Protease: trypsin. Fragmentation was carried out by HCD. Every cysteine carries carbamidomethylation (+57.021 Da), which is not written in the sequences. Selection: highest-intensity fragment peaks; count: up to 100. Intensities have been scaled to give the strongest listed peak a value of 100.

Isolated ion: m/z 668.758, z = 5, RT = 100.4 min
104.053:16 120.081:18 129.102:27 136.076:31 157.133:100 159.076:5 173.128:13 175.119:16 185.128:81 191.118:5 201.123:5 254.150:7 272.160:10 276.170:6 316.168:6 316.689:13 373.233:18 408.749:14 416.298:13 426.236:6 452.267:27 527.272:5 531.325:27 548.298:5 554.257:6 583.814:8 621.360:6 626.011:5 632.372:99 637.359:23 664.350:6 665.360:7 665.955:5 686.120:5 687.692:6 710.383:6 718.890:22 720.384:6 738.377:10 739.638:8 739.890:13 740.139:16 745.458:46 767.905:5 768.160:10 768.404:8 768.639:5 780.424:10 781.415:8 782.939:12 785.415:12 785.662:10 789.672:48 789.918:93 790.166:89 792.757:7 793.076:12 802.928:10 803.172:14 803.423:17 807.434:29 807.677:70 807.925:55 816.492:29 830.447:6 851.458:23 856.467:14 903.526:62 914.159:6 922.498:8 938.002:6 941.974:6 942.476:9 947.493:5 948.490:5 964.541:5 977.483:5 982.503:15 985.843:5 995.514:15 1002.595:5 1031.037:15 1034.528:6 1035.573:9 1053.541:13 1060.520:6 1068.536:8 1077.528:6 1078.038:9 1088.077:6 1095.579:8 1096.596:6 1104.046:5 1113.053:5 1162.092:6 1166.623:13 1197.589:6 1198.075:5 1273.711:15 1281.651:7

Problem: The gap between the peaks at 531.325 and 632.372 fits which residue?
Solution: The peaks are 101.047 apart, matching threonine (T) with residue mass 101.048.

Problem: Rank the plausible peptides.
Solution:
- IASITDHLIAMLADYFKYPSSVSAITDIKR (near certain, 99%)

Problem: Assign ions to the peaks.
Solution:
175.119  y1
416.298  y3
531.325  y4
632.372  y5
316.689  y5²⁺
745.458  y6
373.233  y6²⁺
816.492  y7
408.749  y7²⁺
903.526  y8
452.267  y8²⁺
1002.595  y9
1273.711  y12
637.359  y12²⁺
718.890  y13²⁺
782.939  y14²⁺
856.467  y15²⁺
938.002  y16²⁺
995.514  y17²⁺
1031.037  y18²⁺
687.692  y18³⁺
830.447  y22³⁺
985.843  y26³⁺
185.128  b2
272.160  b3
738.377  b7
851.458  b8
426.236  b8²⁺
964.541  b9
1035.573  b10
1166.623  b11
583.814  b11²⁺
710.383  y13-NH3²⁺
254.150  b3-H2O
157.133  a2
665.360  precursor-NH3⁵⁺
159.076  internal AS
173.128  internal SI-CO
201.123  internal SI
276.170  internal FK
316.168  internal IAM
554.257  internal DYFK
104.053  Imm-M
120.081  Imm-F
136.076  Imm-Y

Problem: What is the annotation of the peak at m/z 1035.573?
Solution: Peak at m/z 1035.573, assigned b10: the first 10 residues (IASITDHLIA), charge 1+.

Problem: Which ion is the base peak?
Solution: Ion a2 is the peak at m/z 157.133: the first 2 residues (IA), charge 1+, minus CO.